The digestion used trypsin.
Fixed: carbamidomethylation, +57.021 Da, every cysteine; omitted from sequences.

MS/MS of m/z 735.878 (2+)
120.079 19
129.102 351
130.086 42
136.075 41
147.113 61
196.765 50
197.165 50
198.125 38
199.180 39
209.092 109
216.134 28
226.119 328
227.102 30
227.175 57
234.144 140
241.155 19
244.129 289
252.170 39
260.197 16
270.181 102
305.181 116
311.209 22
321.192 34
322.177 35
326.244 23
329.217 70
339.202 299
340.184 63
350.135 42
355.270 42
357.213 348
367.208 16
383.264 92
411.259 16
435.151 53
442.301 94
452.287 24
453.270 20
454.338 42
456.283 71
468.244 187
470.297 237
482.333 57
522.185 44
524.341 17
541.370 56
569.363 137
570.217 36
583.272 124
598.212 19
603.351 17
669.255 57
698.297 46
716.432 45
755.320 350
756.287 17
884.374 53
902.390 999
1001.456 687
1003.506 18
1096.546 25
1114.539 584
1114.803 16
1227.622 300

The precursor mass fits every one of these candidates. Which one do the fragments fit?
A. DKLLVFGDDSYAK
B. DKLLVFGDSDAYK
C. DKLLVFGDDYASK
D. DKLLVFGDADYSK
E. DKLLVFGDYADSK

Candidate C. Ion types: b and y; matched: 15 for A, 13 for B, 17 for C, 14 for D and 14 for E.

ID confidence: 99%
What each peak is: Imm-F at 120.08; y1-H2O at 129.10; y1-NH3 at 130.09; Imm-Y at 136.08; y1 at 147.11; internal LL-CO at 199.18; a2 at 216.13; b2-H2O at 226.12; b2-NH3 at 227.10; internal LL at 227.18; y2 at 234.14; b2 at 244.13; y3 at 305.18; internal LLV at 326.24; a3 at 329.22; b3-H2O at 339.20; b3-NH3 at 340.18; internal DYA at 350.14; internal KLL at 355.27; b3 at 357.21; internal FGDD at 435.15; a4 at 442.30; b4-H2O at 452.29; b4-NH3 at 453.27; internal KLLV at 454.34; y4 at 468.24; b4 at 470.30; a5 at 541.37; b5 at 569.36; y5 at 583.27; y6 at 698.30; b6 at 716.43; y7 at 755.32; y8-H2O at 884.37; y8 at 902.39; y9 at 1001.46; b9 at 1003.51; y10 at 1114.54; y11 at 1227.62